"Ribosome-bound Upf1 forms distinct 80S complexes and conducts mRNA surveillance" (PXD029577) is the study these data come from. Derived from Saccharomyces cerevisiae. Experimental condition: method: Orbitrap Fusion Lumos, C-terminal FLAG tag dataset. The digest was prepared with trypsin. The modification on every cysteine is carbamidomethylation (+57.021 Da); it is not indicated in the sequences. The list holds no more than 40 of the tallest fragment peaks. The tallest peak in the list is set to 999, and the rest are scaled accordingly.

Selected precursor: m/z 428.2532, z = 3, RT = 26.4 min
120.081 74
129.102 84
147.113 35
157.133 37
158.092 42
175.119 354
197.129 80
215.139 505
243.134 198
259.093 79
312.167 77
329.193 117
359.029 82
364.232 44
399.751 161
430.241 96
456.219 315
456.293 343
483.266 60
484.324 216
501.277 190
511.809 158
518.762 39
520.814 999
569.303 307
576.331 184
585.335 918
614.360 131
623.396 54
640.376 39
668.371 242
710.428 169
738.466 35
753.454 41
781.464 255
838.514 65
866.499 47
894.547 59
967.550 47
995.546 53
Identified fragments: 175.12: y1 +R; 484.32: y4 +PVI; 364.23: y6++ +SR; 399.75: y7++ +A; 456.29: y8++ +L; 520.81: y9++ +E; 585.34: y10++ +E; 243.13: b2 +LE; 995.55: b9; 158.09: y1-NH3; 623.40: y5-NH3; 710.43: y6-NH3; 781.46: y7-NH3; 894.55: y8-NH3; 511.81: y9-H2O++; 576.33: y10-H2O++; 215.14: a2; 197.13: PV internal; 259.09: EE internal
Peptide call: LEELASRPVIR
Estimated confidence: firm, 99%
Modified residues: none | Formula: C56H99N17O17 | Mass error: -2.1 ppm | Explained intensity: 69% | Bond coverage: 8 of 10 | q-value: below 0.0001 | Species: Saccharomyces cerevisiae | Residues the ladder does not order: S6-R7, P8-V9